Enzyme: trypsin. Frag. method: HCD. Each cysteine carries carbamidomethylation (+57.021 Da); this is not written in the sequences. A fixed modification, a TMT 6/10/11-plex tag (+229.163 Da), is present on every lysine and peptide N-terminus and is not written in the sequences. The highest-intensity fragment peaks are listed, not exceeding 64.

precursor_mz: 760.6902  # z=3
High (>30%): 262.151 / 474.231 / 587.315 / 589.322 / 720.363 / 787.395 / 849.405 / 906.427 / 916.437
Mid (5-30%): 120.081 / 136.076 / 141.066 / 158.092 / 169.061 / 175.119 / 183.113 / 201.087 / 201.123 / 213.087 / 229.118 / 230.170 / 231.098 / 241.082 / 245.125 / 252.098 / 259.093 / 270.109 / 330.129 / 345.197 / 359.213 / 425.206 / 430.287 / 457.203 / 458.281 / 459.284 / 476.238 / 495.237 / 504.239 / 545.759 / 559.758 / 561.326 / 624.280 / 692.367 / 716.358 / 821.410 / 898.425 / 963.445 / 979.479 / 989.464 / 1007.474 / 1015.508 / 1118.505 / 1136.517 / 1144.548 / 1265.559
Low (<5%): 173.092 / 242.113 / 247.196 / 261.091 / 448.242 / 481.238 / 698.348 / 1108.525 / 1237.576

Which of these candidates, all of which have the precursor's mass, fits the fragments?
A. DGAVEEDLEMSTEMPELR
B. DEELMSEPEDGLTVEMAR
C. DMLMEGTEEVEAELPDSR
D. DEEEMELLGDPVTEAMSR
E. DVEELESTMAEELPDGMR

Candidate C, DMLMEGTEEVEAELPDSR. Match counts for b and y ions: 2 for A, 4 for B, 18 for C, 4 for D and 2 for E.

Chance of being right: 0.99
Annotation: y_1 = 175.119 | y_2 = 262.151 | y_4 = 474.231 | y_5 = 587.315 | y_6 = 716.358 | y_7 = 787.395 | y_8 = 916.437 | y_9 = 1015.508 | y_10 = 1144.548 | b_1 = 345.197 | b_2 = 476.238 | b_3 = 589.322 | b_4 = 720.363 | b_5 = 849.405 | b_6 = 906.427 | b_7 = 1007.474 | b_8 = 1136.517 | b_9 = 1265.559 | y_1-NH3 = 158.092 | y_2-NH3 = 245.125 | y_4-NH3 = 457.203 | y_6-H2O = 698.348 | y_8-H2O = 898.425 | b_7-H2O = 989.464 | b_8-H2O = 1118.505 | a_2 = 448.242 | a_3 = 561.326 | a_4 = 692.367 | a_5 = 821.410 | a_7 = 979.479 | a_8 = 1108.525 | EA-CO internal = 173.092 | EA internal = 201.087 | EV-CO internal = 201.123 | PD internal = 213.087 | EV internal = 229.118 | TE internal = 231.098 | EE-H2O internal = 241.082 | EE internal = 259.093 | ME internal = 261.091 | EAE internal = 330.129 | intact tag = 230.170